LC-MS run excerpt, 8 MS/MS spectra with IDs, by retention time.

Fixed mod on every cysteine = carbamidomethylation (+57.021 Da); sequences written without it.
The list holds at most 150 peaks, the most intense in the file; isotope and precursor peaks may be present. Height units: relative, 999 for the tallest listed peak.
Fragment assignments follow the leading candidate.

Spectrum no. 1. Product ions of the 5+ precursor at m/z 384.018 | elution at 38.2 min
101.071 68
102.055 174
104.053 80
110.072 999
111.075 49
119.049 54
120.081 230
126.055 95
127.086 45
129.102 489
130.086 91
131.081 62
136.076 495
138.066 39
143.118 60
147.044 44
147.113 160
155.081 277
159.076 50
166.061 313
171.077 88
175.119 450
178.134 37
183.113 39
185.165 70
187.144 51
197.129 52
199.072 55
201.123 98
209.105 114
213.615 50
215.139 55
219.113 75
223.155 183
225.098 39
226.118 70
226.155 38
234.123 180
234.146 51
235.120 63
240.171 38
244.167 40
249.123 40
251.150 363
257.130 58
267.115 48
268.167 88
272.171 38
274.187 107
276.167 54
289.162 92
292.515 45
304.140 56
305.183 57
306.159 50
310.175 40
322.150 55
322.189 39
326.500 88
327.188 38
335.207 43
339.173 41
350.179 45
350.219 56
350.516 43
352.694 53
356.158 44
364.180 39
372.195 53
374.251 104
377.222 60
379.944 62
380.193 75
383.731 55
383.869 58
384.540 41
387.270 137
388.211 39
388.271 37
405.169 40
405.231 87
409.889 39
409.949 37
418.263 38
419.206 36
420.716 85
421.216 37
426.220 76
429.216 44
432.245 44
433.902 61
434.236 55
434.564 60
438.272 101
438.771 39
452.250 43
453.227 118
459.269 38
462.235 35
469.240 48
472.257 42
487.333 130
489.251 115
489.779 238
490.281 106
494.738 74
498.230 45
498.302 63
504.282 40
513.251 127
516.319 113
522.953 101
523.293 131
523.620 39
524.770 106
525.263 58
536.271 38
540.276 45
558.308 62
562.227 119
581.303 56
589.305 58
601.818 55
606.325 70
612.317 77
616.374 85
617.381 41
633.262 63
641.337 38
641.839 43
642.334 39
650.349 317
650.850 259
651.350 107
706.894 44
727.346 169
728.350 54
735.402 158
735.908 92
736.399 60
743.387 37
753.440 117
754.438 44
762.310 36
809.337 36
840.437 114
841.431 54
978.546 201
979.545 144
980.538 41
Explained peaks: y1 +R = 175.119, y3 +AK = 374.251, y4 +L = 487.333, y5 +E = 616.374, y6 +H = 753.440, y6++ = 377.222, y8 +PQ = 978.546, y8++ = 489.779, y9++ +H = 558.308, y10++ +S = 601.818, y11++ +P = 650.349, y11+++ = 433.902, y12++ +L = 706.894, y13++ +G = 735.402, y14+++ +P = 522.953, b3 +VIH = 350.219, y7-H2O++ = 432.245, y11-H2O++ = 641.337, b12-H2O++ = 641.839, a2 = 185.165, internal-PGL = 268.167, internal-PSH-H2O = 304.140, internal-PSH = 322.150, internal-HEL = 380.193, internal-PSHP = 419.206, internal-PGLPS = 452.250, internal-PGLPSH = 589.305, immonium Q = 101.071, immonium E = 102.055, immonium H = 110.072, immonium H isotope = 111.075, y11+++ isotope = 434.236, y8++ isotope = 490.281, y5 isotope = 617.381, y11++ isotope = 650.850, y11++ 2nd isotope = 651.350, y13++ isotope = 735.908, y6 isotope = 754.438, y8 isotope = 979.545
Candidate sequences:
  VIHPGLPSHPQHELAKR 99%
Apparently also in the isolation window: QSGTIAHIDVSHNR, 4+, precursor 384.45. Ions: y2 = 289.162, y3 = 426.220, y4 = 513.251, y5 = 612.317, y6 = 727.346, y7 = 840.437

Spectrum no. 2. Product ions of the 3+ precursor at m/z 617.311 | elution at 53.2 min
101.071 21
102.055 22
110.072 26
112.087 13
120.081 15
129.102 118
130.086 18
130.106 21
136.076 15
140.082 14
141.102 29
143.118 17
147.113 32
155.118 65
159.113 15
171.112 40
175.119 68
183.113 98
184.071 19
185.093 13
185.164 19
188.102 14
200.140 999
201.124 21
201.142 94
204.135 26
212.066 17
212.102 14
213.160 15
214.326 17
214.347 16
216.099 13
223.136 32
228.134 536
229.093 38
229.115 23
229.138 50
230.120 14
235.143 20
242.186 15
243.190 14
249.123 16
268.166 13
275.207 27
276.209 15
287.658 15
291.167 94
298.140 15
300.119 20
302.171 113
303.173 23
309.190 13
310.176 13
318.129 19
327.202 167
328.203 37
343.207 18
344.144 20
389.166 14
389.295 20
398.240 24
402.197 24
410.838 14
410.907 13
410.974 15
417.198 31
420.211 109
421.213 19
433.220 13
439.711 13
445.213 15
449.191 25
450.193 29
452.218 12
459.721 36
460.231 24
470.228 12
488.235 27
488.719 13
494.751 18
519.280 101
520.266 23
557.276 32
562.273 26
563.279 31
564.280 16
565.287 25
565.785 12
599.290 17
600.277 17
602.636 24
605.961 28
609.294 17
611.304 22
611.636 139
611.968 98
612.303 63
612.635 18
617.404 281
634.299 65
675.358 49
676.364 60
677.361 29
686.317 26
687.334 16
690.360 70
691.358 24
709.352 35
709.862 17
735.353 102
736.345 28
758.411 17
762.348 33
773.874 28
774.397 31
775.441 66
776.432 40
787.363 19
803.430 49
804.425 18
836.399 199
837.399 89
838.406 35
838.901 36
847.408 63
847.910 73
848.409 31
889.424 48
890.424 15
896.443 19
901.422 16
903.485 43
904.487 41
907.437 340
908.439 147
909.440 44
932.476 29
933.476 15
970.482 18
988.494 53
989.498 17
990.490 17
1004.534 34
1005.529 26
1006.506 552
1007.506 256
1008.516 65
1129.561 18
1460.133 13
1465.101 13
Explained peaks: y1 +R = 175.119, y3++ +NR = 223.136, y4++ +E = 287.658, y7++ +NTE = 459.721, y10++ +GLE = 609.294, y12++ +SI = 709.352, y13++ +E = 773.874, y14++ +F = 847.408, b3 +RFE = 433.220, b6 +SIG = 690.360, b7 +L = 803.430, b8 +E = 932.476, y4-NH3 = 557.276, y5-NH3 = 686.317, y6-NH3 = 787.363, y7-NH3 = 901.422, b10-H2O = 1129.561, b10-H2O++ = 565.287, a7 = 775.441, a8 = 904.487, prec-H2O+++ = 611.304, prec-NH3+++ = 611.636, immonium E = 102.055, immonium R-NH3 = 112.087, immonium F = 120.081, b10-H2O++ isotope = 565.785, prec-NH3+++ isotope = 611.968, prec-NH3+++ 2nd isotope = 612.303, prec-NH3+++ 3rd isotope = 612.635, b6 isotope = 691.358, y14++ isotope = 847.910, y14++ 2nd isotope = 848.409, b8 isotope = 933.476
Candidate sequences:
  RFESIGLENTEENRR 90%
Apparently also in the isolation window: NIVATTDVESGK, 2+, precursor 617.32. Ions: y1 = 147.113, y2 = 204.135, b2 = 228.134, y3 = 291.167, b3 = 327.202, b4 = 398.240, y4 = 420.211, y6 = 634.299, y7 = 735.353, y8 = 836.399, y9 = 907.437, y10 = 1006.506

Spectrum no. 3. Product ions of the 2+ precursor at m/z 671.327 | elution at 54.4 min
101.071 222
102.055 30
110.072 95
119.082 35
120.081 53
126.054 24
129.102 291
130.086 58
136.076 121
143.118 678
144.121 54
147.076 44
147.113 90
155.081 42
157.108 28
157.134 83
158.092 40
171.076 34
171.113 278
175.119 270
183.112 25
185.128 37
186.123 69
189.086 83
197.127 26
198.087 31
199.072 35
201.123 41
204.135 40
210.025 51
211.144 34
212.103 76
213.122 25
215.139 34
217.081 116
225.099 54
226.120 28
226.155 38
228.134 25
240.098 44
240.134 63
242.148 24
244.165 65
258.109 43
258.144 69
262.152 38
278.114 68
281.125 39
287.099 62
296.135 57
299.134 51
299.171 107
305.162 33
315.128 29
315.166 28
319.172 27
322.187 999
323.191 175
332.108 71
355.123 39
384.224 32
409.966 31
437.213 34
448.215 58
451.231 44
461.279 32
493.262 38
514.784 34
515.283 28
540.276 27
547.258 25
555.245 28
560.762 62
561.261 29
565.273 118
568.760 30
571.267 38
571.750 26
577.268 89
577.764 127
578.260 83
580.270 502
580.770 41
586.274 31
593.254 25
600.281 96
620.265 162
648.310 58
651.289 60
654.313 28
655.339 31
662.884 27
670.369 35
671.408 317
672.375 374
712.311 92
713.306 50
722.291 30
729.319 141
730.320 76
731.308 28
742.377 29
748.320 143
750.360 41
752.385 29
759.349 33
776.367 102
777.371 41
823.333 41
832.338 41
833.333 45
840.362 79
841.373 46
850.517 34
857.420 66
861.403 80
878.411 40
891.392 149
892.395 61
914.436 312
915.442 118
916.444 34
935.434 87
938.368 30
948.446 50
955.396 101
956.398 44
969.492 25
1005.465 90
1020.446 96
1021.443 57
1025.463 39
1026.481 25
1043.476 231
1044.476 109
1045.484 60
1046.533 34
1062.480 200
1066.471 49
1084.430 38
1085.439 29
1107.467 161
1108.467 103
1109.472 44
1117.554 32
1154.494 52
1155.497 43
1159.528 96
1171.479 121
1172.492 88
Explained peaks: y1 +R = 175.119, y2 +F = 322.187, y3 +D = 437.213, y4 +Y = 600.281, y5 +E = 729.319, y6 +K = 857.420, y7 +G = 914.436, y8 +E = 1043.476, y9++ +Q = 586.274, b2 +GL = 171.113, b3 +Q = 299.171, b7 = 742.377, y1-H2O = 157.108, y1-NH3 = 158.092, y2-NH3 = 305.162, y8-H2O = 1025.463, y9-H2O++ = 577.268, y9-NH3++ = 577.764, a2 = 143.118, internal-GK = 186.123, internal-QE-H2O = 240.098, internal-LQ = 242.148, internal-QE = 258.109, internal-QEG = 315.128, internal-EGK = 315.166, immonium Q = 101.071, immonium E = 102.055, immonium F = 120.081, immonium Y = 136.076, a2 isotope = 144.121, y2 isotope = 323.191, y5 isotope = 730.320, y7 isotope = 915.442, y7 2nd isotope = 916.444, y8 isotope = 1044.476, y8 2nd isotope = 1045.484
Candidate sequences:
  GLQEGKEYDFR 99%
Apparently also in the isolation window: GISEDQM[Oxidation]NEFR, 2+, precursor 671.29. Ions: b3 = 258.144, y3 = 451.231, y4 = 565.273, y5 = 712.311, y6 = 840.362, y7 = 955.396, y8 = 1084.430

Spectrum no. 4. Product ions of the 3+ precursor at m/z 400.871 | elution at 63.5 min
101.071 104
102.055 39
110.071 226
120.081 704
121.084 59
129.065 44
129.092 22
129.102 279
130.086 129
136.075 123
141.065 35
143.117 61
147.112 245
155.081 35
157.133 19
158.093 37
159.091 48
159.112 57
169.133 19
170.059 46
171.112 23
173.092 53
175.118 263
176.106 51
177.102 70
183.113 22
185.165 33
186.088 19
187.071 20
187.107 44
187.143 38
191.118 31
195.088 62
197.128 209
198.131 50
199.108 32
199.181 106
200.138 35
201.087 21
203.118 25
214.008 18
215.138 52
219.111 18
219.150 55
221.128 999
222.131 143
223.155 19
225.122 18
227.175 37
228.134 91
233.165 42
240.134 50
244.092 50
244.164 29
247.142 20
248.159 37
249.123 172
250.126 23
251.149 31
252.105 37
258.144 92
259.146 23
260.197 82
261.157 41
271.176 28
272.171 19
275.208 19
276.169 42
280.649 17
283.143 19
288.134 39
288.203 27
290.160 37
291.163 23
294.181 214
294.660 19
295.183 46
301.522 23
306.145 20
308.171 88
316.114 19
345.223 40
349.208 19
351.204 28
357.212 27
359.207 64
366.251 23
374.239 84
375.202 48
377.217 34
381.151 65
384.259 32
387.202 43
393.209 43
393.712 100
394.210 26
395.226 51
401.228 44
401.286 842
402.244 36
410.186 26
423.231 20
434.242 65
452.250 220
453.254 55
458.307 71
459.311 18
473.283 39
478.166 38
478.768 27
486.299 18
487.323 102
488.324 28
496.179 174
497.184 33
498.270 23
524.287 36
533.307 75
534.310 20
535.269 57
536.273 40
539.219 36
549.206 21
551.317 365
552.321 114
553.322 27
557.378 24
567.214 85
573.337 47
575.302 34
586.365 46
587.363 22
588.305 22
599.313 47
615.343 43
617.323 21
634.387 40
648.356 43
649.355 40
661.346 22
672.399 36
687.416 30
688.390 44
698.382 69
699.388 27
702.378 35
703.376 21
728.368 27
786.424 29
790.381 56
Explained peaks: y1 +K = 147.112, y2 +I = 260.197, y3 +N = 374.239, y4 +I = 487.323, y4++ = 244.164, y5 +F = 634.387, b2 +HG = 195.088, b3 +G = 252.105, b4 +E = 381.151, b5 +D = 496.179, b6 +A = 567.214, y1-H2O = 129.102, y1-NH3 = 130.086, y3-NH3 = 357.212, b5-H2O = 478.166, b6-H2O = 549.206, a6 = 539.219, internal-GGE = 244.092, internal-EDA = 316.114, internal-FIN = 375.202, immonium E = 102.055, immonium H = 110.071, immonium F = 120.081, immonium F isotope = 121.084, y4 isotope = 488.324, b5 isotope = 497.184
Candidate sequences:
  HGGEDAFINIK 99%

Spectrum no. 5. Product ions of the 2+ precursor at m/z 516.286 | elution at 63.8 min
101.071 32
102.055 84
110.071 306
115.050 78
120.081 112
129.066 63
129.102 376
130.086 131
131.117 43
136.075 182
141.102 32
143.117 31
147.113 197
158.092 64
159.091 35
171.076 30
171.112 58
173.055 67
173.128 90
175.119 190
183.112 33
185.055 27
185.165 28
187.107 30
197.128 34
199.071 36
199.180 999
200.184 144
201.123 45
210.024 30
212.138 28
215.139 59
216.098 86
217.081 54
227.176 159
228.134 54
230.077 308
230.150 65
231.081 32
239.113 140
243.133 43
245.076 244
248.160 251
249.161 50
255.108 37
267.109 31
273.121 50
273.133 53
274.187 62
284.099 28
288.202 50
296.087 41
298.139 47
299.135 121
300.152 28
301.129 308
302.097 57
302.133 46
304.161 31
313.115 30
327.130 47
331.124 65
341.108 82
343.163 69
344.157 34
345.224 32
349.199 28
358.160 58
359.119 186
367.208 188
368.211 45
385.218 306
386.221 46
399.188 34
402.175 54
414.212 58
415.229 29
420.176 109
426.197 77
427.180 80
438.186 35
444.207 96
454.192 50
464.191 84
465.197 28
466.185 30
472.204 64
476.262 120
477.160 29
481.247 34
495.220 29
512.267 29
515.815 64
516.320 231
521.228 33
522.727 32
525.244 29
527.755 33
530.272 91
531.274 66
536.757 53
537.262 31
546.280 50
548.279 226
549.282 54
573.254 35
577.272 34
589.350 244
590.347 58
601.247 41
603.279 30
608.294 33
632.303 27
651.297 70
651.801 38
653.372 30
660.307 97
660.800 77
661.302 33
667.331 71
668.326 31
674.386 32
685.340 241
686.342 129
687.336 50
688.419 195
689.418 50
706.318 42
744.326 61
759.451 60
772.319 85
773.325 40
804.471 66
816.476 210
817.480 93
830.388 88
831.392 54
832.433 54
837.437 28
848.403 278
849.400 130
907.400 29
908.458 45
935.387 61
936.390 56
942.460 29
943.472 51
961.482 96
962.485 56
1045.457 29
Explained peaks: y1 +R = 175.119, y2 +V = 274.187, y3 +A = 345.224, y4 +M = 476.262, y5 +I = 589.350, y6 +V = 688.419, y7 +A = 759.451, y8 +G = 816.476, b2 +TN = 216.098, b3 +G = 273.121, b4 +A = 344.157, y1-NH3 = 158.092, b2-NH3 = 199.071, b3-H2O = 255.108, b4-NH3 = 327.130, b5-NH3 = 426.197, y6 isotope = 689.418, y8 isotope = 817.480
Candidate sequences:
  TNGAVIMAVR 99%

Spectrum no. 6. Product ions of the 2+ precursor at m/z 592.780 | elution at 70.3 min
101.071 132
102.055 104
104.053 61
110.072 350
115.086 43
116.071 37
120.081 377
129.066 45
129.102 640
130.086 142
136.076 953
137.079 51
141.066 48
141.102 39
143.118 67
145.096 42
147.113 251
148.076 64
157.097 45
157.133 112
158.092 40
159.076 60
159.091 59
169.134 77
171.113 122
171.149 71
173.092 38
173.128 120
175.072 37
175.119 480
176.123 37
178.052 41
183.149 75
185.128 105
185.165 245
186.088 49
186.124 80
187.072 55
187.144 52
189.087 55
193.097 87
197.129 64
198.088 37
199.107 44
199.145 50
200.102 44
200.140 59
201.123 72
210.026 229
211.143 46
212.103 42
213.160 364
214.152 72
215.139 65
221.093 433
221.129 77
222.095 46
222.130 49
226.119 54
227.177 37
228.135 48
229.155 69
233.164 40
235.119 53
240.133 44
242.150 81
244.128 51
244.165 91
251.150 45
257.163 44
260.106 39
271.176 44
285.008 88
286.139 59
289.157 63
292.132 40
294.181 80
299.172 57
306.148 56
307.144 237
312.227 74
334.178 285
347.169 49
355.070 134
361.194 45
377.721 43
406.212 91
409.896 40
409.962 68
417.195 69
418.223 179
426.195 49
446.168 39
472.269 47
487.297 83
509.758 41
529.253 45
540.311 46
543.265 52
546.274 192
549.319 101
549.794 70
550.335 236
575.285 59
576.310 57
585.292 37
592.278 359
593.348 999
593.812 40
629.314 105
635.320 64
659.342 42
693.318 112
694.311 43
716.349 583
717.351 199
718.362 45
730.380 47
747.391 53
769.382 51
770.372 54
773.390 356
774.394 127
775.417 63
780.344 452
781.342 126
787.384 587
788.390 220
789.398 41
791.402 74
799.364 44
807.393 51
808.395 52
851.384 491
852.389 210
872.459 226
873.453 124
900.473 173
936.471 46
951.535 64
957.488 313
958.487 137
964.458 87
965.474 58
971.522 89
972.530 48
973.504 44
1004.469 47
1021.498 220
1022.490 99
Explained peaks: y1 +R = 175.119, y2 +W = 361.194, y3 +G = 418.223, y4 +Q = 546.274, y5 +M[Oxidation] = 693.318, y6 +S = 780.344, y7 +A = 851.384, y7++ = 426.195, y8 +L = 964.458, y9 +G = 1021.498, b2 +YG = 221.093, b3 +L = 334.178, y1-NH3 = 158.092, y4-NH3 = 529.253, y5-CH4SO = 629.314, y6-CH4SO = 716.349, y7-CH4SO = 787.384, y7-H2O++ = 417.195, y8-CH4SO = 900.473, y9-CH4SO = 957.488, y9-NH3 = 1004.469, b6-CH4SO = 575.285, a2 = 193.097, internal-GLA = 242.150, immonium Q = 101.071, immonium M = 104.053, immonium Y = 136.076, immonium W = 159.091, immonium Y isotope = 137.079, y1 isotope = 176.123, b2 isotope = 222.095, y6-CH4SO isotope = 717.351, y6 isotope = 781.342, y7-CH4SO isotope = 788.390, y7-CH4SO 2nd isotope = 789.398, y7 isotope = 852.389, y9-CH4SO isotope = 958.487
Candidate sequences:
  YGLASM[Oxidation]QGWR 99%

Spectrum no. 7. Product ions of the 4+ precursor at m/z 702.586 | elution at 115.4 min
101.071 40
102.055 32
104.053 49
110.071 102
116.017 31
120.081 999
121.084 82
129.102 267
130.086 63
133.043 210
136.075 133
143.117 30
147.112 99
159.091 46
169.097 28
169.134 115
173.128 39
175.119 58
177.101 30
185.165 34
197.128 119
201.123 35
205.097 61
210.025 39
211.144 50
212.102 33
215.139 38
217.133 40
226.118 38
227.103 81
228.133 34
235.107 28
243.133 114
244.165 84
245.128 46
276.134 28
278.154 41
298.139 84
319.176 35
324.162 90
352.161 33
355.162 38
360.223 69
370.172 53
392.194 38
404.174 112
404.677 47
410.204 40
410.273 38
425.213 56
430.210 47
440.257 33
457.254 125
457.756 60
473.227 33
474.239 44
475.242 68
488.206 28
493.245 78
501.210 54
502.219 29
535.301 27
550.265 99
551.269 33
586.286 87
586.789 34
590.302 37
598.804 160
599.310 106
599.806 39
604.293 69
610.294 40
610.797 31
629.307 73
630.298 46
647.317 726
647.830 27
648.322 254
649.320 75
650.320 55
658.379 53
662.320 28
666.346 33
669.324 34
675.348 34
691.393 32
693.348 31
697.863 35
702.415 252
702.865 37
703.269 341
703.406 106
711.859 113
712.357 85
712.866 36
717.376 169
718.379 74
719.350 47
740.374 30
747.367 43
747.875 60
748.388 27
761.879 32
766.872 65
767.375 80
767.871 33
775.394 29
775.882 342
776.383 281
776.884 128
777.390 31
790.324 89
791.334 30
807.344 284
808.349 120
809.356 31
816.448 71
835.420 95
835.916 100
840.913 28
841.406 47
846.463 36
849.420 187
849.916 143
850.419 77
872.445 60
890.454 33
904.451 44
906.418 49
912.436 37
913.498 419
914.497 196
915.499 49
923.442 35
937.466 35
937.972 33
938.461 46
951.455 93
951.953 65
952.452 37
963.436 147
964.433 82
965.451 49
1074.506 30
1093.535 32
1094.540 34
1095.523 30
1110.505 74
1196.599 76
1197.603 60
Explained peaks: y1 +K = 147.112, y2 +M = 278.154, y3 +N = 392.194, y4 +T = 493.245, y5 +G = 550.265, y6 +P = 647.317, y6++ = 324.162, y7 +C = 807.344, y7++ = 404.174, y8 +V = 906.418, y9 +G = 963.436, y10 +F = 1110.505, b6 = 662.320, b7 +L = 775.394, b11 = 1196.599, b11++ = 598.804, b13++ +PE = 711.859, b14++ +A = 747.367, b15++ +G = 775.882, b16++ +F = 849.420, b18++ +FG = 951.455, y1-H2O = 129.102, y1-NH3 = 130.086, y4-H2O = 475.242, y6-H2O = 629.307, y6-NH3 = 630.298, y7-NH3 = 790.324, y9-H2O++ = 473.227, b4-H2O = 488.206, b11-NH3++ = 590.302, b15-H2O++ = 766.872, b15-NH3++ = 767.375, b16-NH3++ = 840.913, a2 = 235.107, internal-GF-CO = 177.101, internal-GF = 205.097, internal-NP = 212.102, internal-PE = 227.103, internal-IN = 228.133, internal-AGF = 276.134, internal-PEA = 298.139, internal-PEAG = 355.162, internal-PGTN = 370.172, internal-PGTNM = 501.210, immonium E = 102.055, immonium M = 104.053, immonium H = 110.071, immonium F = 120.081, immonium C(cam) = 133.043, immonium F isotope = 121.084, y7++ isotope = 404.677, internal-PGTNM isotope = 502.219, y5 isotope = 551.269, b11++ isotope = 599.310, y6 isotope = 648.322, y6 2nd isotope = 649.320, y6 3rd isotope = 650.320, b13++ isotope = 712.357, b14++ isotope = 747.875, b15-NH3++ isotope = 767.871, b15++ isotope = 776.383, b15++ 2nd isotope = 776.884, b15++ 3rd isotope = 777.390, y7-NH3 isotope = 791.334, y7 isotope = 808.349, y7 2nd isotope = 809.356, b16++ isotope = 849.916, b16++ 2nd isotope = 850.419, b18++ isotope = 951.953, b18++ 2nd isotope = 952.452, y9 isotope = 964.433, b11 isotope = 1197.603
Candidate sequences:
  FDKDGVLHGINPEAGFFGVCPGTNMK 99%

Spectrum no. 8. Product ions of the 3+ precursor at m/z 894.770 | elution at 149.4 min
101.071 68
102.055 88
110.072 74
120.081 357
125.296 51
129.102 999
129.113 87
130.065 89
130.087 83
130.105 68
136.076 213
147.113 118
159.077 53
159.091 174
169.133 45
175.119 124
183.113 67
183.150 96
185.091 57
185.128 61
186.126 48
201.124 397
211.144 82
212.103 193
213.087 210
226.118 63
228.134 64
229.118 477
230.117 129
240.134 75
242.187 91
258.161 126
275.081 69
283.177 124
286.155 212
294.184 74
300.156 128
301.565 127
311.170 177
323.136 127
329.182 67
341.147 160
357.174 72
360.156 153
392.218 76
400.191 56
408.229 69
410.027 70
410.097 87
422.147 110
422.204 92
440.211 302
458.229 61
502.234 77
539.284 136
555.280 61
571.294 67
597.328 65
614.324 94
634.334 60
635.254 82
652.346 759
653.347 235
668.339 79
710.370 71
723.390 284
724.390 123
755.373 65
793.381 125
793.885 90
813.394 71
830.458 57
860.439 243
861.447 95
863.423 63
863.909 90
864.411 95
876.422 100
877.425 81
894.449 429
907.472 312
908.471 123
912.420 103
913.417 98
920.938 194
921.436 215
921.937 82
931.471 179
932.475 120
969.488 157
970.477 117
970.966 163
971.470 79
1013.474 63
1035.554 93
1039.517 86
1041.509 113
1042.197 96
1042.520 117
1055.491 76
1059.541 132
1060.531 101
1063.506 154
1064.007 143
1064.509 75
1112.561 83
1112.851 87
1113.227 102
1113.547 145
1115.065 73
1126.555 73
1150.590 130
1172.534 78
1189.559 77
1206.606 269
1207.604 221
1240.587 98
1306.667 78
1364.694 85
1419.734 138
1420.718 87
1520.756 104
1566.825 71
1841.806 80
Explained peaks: y1 +K = 147.113, y2 +F = 294.184, y4 +GG = 408.229, y6 +PF = 652.346, y7 +A = 723.390, y8 +H = 860.439, y9 +A = 931.471, y10 +Q = 1059.541, y11 +F = 1206.606, y13 +NV = 1419.734, y13++ = 710.370, y15++ +CF = 863.909, y16++ +N = 920.938, y17++ +V = 970.477, y18++ +W = 1063.506, b2 +VE = 229.118, b3 +A = 300.156, b4 +G = 357.174, b5 +T = 458.229, y1-H2O = 129.102, y1-NH3 = 130.087, y8-NH3++ = 422.204, y11-NH3 = 1189.559, y16-NH3++ = 912.420, b5-H2O = 440.211, b6-H2O = 539.284, b19-H2O++ = 1055.491, a2 = 201.124, a4 = 329.182, internal-GT = 159.077, internal-VW-CO = 258.161, internal-NC = 275.081, internal-VW = 286.155, internal-NCF = 422.147, immonium Q = 101.071, immonium E = 102.055, immonium H = 110.072, immonium F = 120.081, immonium W = 159.091, y6 isotope = 653.347, y7 isotope = 724.390, y8 isotope = 861.447, y15++ isotope = 864.411, y16++ isotope = 921.436, y16++ 2nd isotope = 921.937, y9 isotope = 932.475, y18++ isotope = 1064.007, y18++ 2nd isotope = 1064.509, y11 isotope = 1207.604
Candidate sequences:
  VEAGTVWVNCFNVFQAHAPFGGFK 99%

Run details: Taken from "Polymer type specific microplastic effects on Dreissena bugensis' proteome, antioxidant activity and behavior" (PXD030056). The sample was obtained from Dreissena rostriformis bugensis. Conditions of this sample: material: digestive gland. Peptides were produced with trypsin as the protease. Instrument = Q Exactive HF-X.